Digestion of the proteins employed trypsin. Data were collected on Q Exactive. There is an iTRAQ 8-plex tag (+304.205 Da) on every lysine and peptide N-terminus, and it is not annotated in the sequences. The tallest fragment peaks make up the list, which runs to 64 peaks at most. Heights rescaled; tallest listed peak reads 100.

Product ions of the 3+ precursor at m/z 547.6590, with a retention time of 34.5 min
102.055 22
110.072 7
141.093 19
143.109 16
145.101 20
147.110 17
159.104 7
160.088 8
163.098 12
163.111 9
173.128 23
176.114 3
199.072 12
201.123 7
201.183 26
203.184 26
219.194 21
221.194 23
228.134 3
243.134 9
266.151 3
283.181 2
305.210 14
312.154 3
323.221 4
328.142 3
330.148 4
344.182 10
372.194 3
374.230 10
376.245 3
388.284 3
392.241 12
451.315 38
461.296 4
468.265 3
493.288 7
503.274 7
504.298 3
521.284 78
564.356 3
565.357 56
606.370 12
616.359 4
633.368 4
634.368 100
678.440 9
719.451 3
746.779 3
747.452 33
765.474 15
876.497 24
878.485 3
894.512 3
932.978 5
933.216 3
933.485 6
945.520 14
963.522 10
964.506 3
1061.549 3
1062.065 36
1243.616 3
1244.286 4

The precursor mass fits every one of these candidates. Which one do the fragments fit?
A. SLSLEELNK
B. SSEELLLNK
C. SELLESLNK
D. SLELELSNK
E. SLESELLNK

Answer: C (SELLESLNK). b and y ions matched: 6 for A, 6 for B, 13 for C, 10 for D and 8 for E.

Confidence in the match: 99%
Ions assigned:
b3	634.368
b2	521.284
y2	565.357
y1	451.315
b4	747.452
b5	876.497
internal-SL-CO	173.128
immonium E	102.055
y4	765.474
b6-H2O	945.520
intact tag	305.210
b1	392.241
a3	606.370
b6	963.522
y4-H2O++	374.230
internal-EL	243.134
y3	678.440
b2-H2O	503.274
internal-SL	201.123
a2	493.288
b3-H2O	616.359
a4	719.451
y6++	504.298
internal-LN	228.134
y5	894.512
y2++	283.181